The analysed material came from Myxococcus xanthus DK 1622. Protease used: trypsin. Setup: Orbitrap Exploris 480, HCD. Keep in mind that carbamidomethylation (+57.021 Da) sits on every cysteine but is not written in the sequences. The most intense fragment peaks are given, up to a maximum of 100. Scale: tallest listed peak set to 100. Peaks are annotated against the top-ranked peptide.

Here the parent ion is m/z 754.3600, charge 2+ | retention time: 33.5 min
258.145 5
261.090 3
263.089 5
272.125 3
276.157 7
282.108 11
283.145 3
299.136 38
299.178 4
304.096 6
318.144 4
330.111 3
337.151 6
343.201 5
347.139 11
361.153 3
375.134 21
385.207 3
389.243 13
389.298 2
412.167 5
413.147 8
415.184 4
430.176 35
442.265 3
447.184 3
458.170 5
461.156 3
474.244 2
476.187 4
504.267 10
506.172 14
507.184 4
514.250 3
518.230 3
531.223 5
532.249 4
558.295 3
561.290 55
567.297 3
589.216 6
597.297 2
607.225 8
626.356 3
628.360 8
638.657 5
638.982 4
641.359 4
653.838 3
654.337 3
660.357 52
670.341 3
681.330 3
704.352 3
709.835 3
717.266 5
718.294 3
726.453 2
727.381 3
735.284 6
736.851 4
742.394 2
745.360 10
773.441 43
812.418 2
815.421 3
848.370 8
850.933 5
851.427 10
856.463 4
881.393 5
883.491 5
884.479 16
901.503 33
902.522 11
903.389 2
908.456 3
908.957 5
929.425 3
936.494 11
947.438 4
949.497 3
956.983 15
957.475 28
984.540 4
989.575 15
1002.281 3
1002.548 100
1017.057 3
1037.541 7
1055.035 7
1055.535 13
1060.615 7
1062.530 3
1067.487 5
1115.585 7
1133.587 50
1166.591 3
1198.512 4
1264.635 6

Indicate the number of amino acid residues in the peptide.
The peptide has 14 residues.

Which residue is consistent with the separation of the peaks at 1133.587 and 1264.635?
The gap comes to 131.048. The residue that fits is methionine (M), residue mass 131.040.

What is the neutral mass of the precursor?
The value is 1506.705 Da, the product of (m/z − 1.00728) and 2.

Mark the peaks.
276.157 -> y2 +EK | 389.243 -> y3 +L | 504.267 -> y4 +D | 561.290 -> y5 +G | 660.357 -> y6 +V | 773.441 -> y7 +I | 901.503 -> y8 +Q | 1002.548 -> y9 +T | 1133.587 -> y10 +M | 567.297 -> y10^2 | 1264.635 -> y11 +M | 375.134 -> b4 | 506.172 -> b5 +M | 607.225 -> b6 +T | 735.284 -> b7 +Q | 848.370 -> b8 +I | 947.438 -> b9 +V | 258.145 -> y2-18 | 883.491 -> y8-18 | 884.479 -> y8-17 | 984.540 -> y9-18 | 1115.585 -> y10-18 | 558.295 -> y10-18^2 | 681.330 -> y12-18^2 | 709.835 -> y13-18^2 | 589.216 -> b6-18 | 717.266 -> b7-18 | 929.425 -> b9-18 | 347.139 -> a4 | 745.360 -> parent-18^2 | 263.089 -> internal-MM | 272.125 -> internal-VGD | 304.096 -> internal-GDM | 343.201 -> internal-TQI | 361.153 -> internal-MTQ | 385.207 -> internal-IVGD | 415.184 -> internal-GDLE | 442.265 -> internal-TQIV

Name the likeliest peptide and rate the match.
- AGDMMTQIVGDLEK, 0.99

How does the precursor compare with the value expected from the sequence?
Against the calculated m/z of 754.3602, the error is -0.2 ppm.

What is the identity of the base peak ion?
The ion y9 gives the peak at m/z 1002.548; it corresponds to the last 9 residues (TQIVGDLEK), charge 1+.

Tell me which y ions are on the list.
y2, y3, y4, y5, y6, y7, y8, y9, y10 and y11.

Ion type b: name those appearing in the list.
b4, b5, b6, b7, b8 and b9.